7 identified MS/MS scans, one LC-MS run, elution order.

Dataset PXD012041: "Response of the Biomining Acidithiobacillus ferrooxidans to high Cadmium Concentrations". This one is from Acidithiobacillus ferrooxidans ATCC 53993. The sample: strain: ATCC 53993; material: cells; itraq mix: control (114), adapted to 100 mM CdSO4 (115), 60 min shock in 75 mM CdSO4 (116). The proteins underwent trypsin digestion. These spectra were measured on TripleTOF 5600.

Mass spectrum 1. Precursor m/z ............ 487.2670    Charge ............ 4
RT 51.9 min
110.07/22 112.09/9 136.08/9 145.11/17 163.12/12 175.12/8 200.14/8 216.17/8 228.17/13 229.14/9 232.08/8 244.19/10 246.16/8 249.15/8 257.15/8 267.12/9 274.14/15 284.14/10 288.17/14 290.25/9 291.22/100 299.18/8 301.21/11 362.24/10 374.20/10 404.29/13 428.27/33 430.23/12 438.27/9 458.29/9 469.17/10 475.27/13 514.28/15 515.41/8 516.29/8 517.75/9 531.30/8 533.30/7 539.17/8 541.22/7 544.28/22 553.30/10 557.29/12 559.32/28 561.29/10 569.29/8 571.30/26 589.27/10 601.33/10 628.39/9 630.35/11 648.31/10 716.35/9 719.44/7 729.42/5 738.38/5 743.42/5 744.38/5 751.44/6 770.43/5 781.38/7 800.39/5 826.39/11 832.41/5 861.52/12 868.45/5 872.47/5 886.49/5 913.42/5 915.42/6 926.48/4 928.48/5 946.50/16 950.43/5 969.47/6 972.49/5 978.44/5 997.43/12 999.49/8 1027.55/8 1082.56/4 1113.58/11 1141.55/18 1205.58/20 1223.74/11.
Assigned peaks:
| m/z | ion |
|---|---|
| 291.22 | y1 |
| 428.27 | y2 |
| 514.28 | y8^2 |
| 517.75 | b8^2 |
| 628.39 | y4 |
| 1027.55 | y8 |
| 1205.58 | b10 |
Ranked matches:
  (+144.10)-M(+15.99)VSRVEGDGNISIHK(+144.10) (prob. 90%)

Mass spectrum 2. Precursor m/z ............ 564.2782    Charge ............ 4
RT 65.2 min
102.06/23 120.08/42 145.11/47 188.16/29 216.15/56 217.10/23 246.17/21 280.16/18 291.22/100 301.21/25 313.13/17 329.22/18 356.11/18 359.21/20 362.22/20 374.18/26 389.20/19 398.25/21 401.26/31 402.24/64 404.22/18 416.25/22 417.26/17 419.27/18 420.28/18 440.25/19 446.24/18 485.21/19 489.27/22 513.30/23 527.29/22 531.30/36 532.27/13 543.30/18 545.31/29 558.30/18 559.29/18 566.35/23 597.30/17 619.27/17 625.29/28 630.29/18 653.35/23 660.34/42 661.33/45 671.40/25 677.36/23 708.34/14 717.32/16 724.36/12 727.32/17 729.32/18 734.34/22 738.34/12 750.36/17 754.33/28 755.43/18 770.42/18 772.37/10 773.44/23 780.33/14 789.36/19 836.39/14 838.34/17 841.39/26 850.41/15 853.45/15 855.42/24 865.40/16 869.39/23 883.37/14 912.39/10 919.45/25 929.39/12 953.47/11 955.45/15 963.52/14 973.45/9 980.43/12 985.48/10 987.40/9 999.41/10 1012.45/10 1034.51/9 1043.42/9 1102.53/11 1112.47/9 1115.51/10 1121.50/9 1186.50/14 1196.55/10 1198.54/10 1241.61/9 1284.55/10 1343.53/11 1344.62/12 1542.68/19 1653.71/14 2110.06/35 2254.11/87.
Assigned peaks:
| m/z | ion |
|---|---|
| 216.15 | b1 |
| 291.22 | y1 |
| 398.25 | b3-H2O |
| 401.26 | y2-H2O |
| 402.24 | y2-NH3 |
| 419.27 | y2 |
| 446.24 | y9^3 |
| 527.29 | b4-H2O |
| 532.27 | y11^3 |
| 545.31 | b4 |
| 566.35 | y3 |
| 660.34 | b5 |
| 724.36 | y10-H2O^2 |
| 789.36 | b6 |
| 836.39 | b13-NH3^2 |
| 855.42 | y12^2 |
| 953.47 | y6 |
| 973.45 | b15-H2O^2 |
Ranked matches:
  (+144.10)-AISEDEERRAEEEFQK(+144.10) (prob. 99%)

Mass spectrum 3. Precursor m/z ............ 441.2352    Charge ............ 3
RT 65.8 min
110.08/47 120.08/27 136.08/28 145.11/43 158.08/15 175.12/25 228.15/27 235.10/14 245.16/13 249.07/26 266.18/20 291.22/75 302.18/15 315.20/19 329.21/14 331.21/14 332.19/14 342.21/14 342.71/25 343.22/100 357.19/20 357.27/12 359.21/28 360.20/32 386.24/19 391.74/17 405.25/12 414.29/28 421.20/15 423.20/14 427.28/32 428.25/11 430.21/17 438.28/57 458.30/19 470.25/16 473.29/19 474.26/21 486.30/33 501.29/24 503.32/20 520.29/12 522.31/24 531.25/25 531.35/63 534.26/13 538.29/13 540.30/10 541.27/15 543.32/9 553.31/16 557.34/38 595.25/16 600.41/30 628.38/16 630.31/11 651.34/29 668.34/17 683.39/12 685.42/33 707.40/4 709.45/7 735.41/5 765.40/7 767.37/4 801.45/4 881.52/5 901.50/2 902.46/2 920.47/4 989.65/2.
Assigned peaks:
| m/z | ion |
|---|---|
| 145.11 | whole tag |
| 175.12 | y1 |
| 357.27 | b2 |
| 423.20 | y3 |
| 458.30 | a3 |
| 486.30 | b3 |
| 531.25 | y10-NH3^2 |
| 557.34 | b4 |
| 595.25 | y5 |
| 628.38 | b5 |
| 709.45 | b6-H2O |
Ranked matches:
  (+144.10)-VLEAAVGDM(+15.99)TR (prob. 90%)

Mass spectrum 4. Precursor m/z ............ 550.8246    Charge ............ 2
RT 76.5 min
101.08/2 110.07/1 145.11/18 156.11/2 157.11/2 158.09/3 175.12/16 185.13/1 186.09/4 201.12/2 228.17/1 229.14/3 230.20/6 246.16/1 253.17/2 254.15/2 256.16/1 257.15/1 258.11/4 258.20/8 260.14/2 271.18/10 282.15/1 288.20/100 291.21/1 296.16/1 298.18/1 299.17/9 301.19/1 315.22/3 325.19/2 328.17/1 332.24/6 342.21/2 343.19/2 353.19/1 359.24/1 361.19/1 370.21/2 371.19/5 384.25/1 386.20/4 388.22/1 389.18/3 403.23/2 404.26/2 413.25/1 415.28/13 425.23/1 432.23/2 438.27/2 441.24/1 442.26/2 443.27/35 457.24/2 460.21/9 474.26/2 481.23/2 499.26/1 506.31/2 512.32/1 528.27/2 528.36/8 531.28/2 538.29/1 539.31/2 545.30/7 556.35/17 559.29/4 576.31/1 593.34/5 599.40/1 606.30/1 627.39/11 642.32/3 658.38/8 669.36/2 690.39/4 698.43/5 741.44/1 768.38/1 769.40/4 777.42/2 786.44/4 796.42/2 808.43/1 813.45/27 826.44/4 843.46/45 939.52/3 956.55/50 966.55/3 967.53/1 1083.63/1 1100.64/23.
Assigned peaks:
| m/z | ion |
|---|---|
| 158.09 | y1-NH3 |
| 175.12 | y1 |
| 185.13 | IA internal |
| 230.20 | a1 |
| 256.16 | IAA internal |
| 258.20 | b1 |
| 271.18 | y2-NH3 |
| 288.20 | y2 |
| 299.17 | GQI internal |
| 315.22 | b2 |
| 371.19 | IAAD internal |
| 386.20 | y3-NH3 |
| 403.23 | y3 |
| 415.28 | a3 |
| 443.27 | b3 |
| 457.24 | y4-NH3 |
| 474.26 | y4 |
| 528.27 | y5-NH3 |
| 528.36 | a4 |
| 545.30 | y5 |
| 556.35 | b4 |
| 599.40 | a5 |
| 627.39 | b5 |
| 658.38 | y6 |
| 698.43 | b6 |
| 786.44 | y7 |
| 796.42 | b7-NH3 |
| 813.45 | b7 |
| 826.44 | y8-NH3 |
| 843.46 | y8 |
| 1100.64 | prec |
Ranked matches:
  (+144.10)-IGQIAADIR (prob. 99%)

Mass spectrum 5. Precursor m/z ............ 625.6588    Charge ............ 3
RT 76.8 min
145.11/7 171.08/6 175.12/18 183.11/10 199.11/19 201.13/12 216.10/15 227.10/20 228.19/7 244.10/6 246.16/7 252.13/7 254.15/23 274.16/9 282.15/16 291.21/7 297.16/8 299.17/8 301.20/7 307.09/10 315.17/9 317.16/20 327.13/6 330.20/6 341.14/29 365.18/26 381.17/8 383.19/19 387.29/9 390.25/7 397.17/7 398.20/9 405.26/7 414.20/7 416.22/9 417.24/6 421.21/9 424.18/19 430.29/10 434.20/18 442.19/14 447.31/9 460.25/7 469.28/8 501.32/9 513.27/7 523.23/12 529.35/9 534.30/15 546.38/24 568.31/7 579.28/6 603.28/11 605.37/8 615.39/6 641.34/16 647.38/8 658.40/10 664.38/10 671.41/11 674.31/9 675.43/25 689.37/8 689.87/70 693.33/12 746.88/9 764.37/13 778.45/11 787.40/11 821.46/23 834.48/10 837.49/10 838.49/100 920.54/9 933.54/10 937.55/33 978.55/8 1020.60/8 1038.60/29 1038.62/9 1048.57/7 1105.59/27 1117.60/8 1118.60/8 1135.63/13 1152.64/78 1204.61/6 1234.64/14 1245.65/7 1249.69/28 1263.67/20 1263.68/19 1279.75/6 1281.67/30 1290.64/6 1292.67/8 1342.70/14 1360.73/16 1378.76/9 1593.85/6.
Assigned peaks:
| m/z | ion |
|---|---|
| 145.11 | whole tag |
| 274.16 | b1 |
| 291.21 | y1 |
| 405.26 | y2 |
| 603.28 | b4 |
| 605.37 | y4 |
| 674.31 | b5 |
| 787.40 | b6 |
Ranked matches:
  (+144.10)-EAEEALGQANITVNK(+144.10) (prob. 90%)

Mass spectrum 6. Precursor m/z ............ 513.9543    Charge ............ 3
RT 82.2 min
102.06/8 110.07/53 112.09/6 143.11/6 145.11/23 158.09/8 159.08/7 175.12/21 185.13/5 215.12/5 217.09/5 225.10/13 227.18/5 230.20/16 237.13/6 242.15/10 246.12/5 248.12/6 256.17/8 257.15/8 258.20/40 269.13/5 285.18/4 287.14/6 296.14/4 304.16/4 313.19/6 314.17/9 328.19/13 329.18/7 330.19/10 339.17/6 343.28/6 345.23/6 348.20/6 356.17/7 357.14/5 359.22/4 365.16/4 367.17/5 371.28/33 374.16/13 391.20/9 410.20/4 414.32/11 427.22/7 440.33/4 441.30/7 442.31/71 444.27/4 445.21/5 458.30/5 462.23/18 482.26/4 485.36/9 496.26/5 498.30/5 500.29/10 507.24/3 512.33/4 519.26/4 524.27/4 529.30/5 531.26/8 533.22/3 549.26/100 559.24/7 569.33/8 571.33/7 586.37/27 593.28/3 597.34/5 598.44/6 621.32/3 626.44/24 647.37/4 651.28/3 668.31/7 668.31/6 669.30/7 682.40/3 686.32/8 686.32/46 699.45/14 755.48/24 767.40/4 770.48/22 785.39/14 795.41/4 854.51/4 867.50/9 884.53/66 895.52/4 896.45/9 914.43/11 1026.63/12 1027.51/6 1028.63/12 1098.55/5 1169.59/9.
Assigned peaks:
| m/z | ion |
|---|---|
| 102.06 | immonium E |
| 110.07 | immonium H |
| 158.09 | y1-NH3 |
| 175.12 | y1 |
| 230.20 | a1 |
| 237.13 | VH internal |
| 258.20 | b1 |
| 287.14 | y2-NH3 |
| 304.16 | y2 |
| 314.17 | ALE internal |
| 343.28 | a2 |
| 371.28 | b2 |
| 374.16 | y3-NH3 |
| 414.32 | a3 |
| 442.31 | b3 |
| 462.23 | y4 |
| 531.26 | y5-H2O |
| 549.26 | y5 |
| 598.44 | a5 |
| 626.44 | b5 |
| 668.31 | y6-H2O |
| 669.30 | y6-NH3 |
| 686.32 | y6 |
| 755.48 | b6 |
| 785.39 | y7 |
| 914.43 | y8 |
| 1027.51 | y9 |
| 1098.55 | y10 |
| 1169.59 | y11 |
Ranked matches:
  (+144.10)-LIAALEVHSASER (prob. 99%)
Looks chimeric with: (+144.10)-NAIGAILGR/2 at m/z 514.81, with b2 330.19, y3 345.23, b4 500.29, b5 571.33, y6 586.37, y7 699.45

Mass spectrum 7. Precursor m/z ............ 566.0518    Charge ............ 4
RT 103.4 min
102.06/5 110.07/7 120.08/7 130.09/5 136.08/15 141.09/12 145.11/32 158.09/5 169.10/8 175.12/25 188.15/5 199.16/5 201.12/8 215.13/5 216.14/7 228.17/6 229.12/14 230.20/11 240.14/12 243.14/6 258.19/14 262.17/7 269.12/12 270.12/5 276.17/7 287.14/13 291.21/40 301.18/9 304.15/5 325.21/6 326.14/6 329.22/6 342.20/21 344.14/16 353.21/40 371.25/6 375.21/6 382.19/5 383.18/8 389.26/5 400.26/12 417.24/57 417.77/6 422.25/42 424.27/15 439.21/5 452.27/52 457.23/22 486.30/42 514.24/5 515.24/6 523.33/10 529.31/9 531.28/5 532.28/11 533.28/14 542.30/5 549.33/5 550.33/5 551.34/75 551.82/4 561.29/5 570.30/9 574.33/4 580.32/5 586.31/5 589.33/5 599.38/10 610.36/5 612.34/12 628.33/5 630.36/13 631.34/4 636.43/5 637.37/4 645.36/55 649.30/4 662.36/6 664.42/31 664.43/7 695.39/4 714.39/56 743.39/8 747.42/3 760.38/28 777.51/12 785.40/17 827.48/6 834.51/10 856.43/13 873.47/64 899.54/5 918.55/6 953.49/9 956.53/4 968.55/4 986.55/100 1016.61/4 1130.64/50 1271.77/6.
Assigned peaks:
| m/z | ion |
|---|---|
| 102.06 | immonium E |
| 110.07 | immonium H |
| 136.08 | immonium Y |
| 188.15 | a1 |
| 276.17 | b4^2 |
| 287.14 | GAGT internal |
| 291.21 | y1 |
| 325.21 | a2 |
| 353.21 | b2 |
| 389.26 | b6^2 |
| 417.77 | b7^2 |
| 422.25 | y2 |
| 424.27 | a3 |
| 452.27 | b3 |
| 533.28 | y3-H2O |
| 551.34 | b4 |
| 551.82 | b11-H2O^2 |
| 636.43 | a5 |
| 664.43 | b5 |
| 777.51 | b6 |
| 785.40 | y5 |
| 856.43 | y6 |
| 953.49 | y7 |
Ranked matches:
  (+144.10)-AHVVILGAGTGGMPAAYEMK(+144.10) (prob. 99%)
Looks chimeric with: (+144.10)-LLDLDIER/2 at m/z 565.82, with y1 175.12, y3 417.24, b3 486.30, b4 599.38, y5 645.36, y6 760.38, y7 873.47